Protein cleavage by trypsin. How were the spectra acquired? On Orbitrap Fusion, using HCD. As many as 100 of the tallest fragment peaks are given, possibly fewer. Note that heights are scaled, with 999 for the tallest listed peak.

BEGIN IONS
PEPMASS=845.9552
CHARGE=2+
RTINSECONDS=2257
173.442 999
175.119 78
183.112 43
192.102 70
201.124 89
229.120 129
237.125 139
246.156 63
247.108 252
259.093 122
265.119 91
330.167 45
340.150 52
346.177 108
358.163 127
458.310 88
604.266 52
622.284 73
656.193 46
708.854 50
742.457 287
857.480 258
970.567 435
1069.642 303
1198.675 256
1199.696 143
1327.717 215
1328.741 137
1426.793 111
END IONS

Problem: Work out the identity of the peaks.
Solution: y9 at 970.567 | y10 at 1069.642 | y7 at 742.457 | y8 at 857.480 | y11 at 1198.675 | b2-H2O at 247.108 | y12 at 1327.717 | a2 at 237.125 | int. VE at 229.120 | int. VEE at 358.163 | int. EE at 259.093 | y13 at 1426.793 | b3-H2O at 346.177 | b2 at 265.119 | int. TV at 201.124 | y4 at 458.310 | y1 at 175.119 | b5 at 622.284 | y2 at 246.156 | int. VEE-H2O at 340.150 | b5-H2O at 604.266 | int. TVE at 330.167 | int. TV-H2O at 183.112

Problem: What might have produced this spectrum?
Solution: YTVEEVIDNAVLVAR (prob. 99%)

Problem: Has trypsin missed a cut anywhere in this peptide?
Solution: There are none.